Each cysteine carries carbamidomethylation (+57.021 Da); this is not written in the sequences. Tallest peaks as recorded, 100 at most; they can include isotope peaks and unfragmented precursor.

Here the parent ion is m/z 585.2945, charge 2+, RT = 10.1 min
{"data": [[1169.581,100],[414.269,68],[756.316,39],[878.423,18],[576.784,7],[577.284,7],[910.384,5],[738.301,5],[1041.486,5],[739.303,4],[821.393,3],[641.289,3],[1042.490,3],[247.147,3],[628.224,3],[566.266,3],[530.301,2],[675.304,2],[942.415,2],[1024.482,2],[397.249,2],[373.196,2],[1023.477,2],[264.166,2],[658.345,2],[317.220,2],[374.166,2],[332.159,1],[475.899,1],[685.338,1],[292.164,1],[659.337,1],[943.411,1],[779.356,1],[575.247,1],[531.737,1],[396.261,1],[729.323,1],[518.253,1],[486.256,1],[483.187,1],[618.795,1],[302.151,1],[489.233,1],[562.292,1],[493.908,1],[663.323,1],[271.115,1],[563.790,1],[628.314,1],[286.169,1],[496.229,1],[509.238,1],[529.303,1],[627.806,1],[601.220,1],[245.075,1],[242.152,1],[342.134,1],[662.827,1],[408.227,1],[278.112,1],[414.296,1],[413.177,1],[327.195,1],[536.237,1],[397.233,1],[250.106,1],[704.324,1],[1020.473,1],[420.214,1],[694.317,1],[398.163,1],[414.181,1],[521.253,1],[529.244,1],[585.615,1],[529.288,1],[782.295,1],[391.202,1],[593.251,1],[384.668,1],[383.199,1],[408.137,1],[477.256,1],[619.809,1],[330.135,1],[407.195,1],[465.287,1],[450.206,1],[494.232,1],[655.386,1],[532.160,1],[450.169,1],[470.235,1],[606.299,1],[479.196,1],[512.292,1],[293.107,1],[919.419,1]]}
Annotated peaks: parent 1169.581, y4 414.269, b6 756.316, y8 878.423, parent-NH3++ 576.784, parent-NH3++ 13C 577.284, b8 910.384, b6-H2O 738.301, y9 1041.486, b6-H2O 13C 739.303, y7 821.393, b5 641.289, y9 13C 1042.490, b9 13C 1024.482, y4-NH3 397.249, b9 1023.477, a2 264.166, y6 658.345, y3 317.220, b3-NH3 332.159, b2 292.164, y4-H2O 396.261, y5 529.303, internal ED 245.075, y9++ 521.253, internal YED 408.137, b4-H2O 494.232
Proposed peptides:
  KYGYEDPGLK	0.99
Chemical formula: C54H80N12O17
Calculated mass: 1168.5764 Da
Cleavages seen: 9 of 9
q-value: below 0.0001
Organism: Akkermansia muciniphila
Neutral mass: 1168.574 Da
Residues the ladder does not order: none

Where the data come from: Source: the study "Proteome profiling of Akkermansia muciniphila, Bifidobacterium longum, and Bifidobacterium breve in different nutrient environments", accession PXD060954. The material is from Akkermansia muciniphila ATCC BAA-835. The study asks how glycans shape growth and protein expression of Akkermansia muciniphila, Bifidobacterium breve and Bifidobacterium longum in monoculture and pairwise co-culture. Cultures were grown anaerobically for 24 h in BHI base medium alone or with glucose + N-acetylglucosamine, mucin or arabinoxylan, with three biological replicates each, and analysed by label-free proteomics. Sample details: strain: ATCC BAA-835; treatment: monoculture; medium: BHI base medium; material: cell pellet; time: 24 h. The digestion used trypsin. The instrument was timsTOF Pro.